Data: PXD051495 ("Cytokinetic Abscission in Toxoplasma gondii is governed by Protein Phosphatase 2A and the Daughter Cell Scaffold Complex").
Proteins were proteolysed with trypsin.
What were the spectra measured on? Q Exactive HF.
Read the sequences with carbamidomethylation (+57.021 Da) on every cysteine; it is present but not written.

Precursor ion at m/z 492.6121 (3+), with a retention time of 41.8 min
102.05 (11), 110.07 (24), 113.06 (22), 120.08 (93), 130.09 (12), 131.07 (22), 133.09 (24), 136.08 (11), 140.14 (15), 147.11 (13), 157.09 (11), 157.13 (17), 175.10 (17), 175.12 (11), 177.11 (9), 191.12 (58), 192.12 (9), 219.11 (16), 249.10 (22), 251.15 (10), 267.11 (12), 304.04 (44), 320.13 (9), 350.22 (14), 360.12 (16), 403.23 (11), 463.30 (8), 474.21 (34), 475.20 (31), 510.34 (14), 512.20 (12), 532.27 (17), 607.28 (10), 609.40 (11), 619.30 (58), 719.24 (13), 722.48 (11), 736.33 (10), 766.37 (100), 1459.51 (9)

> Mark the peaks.
147.11  y1 +K
510.34  y4 +HII
609.40  y5 +V
722.48  y6 +L
267.11  b2 +EH
512.20  b5 +ASS
130.09  y1-NH3
249.10  b2-H2O
320.13  b3-H2O
607.28  b6-H2O
736.33  b7-H2O
102.05  a1
110.07  imm H

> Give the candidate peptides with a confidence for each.
EHASSLELVHIIK (99%)
Probably co-isolated: AFFSEVER, charge 2, m/z 492.74; its peaks: y1 175.12, b2 219.11, y3 403.23, y4 532.27, y5 619.30, y6 766.37